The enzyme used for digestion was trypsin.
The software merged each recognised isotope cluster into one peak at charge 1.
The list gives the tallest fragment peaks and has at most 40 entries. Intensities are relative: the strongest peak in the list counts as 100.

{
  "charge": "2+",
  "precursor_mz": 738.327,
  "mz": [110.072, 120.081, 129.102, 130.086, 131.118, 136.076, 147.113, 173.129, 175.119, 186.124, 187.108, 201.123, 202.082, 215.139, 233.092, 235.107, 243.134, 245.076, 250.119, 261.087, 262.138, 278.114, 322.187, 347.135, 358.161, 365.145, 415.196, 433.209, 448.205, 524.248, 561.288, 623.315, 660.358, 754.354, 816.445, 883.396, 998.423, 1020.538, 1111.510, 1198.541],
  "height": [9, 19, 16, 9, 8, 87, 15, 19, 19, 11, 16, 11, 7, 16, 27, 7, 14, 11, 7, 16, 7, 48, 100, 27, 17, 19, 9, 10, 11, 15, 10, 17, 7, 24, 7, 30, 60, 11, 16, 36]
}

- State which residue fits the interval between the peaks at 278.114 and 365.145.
  The gap amounts to 87.031; the matching residue is serine (S) at residue mass 87.032.

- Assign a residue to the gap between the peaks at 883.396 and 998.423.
  The distance between the peaks is 115.027, which fits the residue mass of aspartate (D), 115.027.

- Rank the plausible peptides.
  YNSIDEMVSDFR
Confidence: almost certain, 99%
Competing matches: n/a

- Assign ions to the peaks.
  y1 175.119 | y2 322.187 | y4 524.248 | y5 623.315 | y6 754.354 | y7 883.396 | y8 998.423 | y9 1111.510 | y10 1198.541 | b2 278.114 | b3 365.145 | b2-NH3 261.087 | b3-H2O 347.135 | a2 250.119 | internal SI-CO 173.129 | internal VS 187.108 | internal SI 201.123 | internal NS 202.082 | internal DE 245.076 | internal IDE 358.161 | immonium F 120.081 | immonium Y 136.076

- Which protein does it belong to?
  Protein polybromo-1 isoform X1 (LOC118270246, A0A9R0DVM1, Spodoptera frugiperda), residues 573 to 584 (other genes whose proteins hold it: 3).

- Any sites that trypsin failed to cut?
  Zero missed sites.

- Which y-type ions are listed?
  y1, y2, y4, y5, y6, y7, y8, y9 and y10.

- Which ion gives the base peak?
  m/z 322.187 corresponds to y2, i.e. the last 2 residues (FR), charge 1+.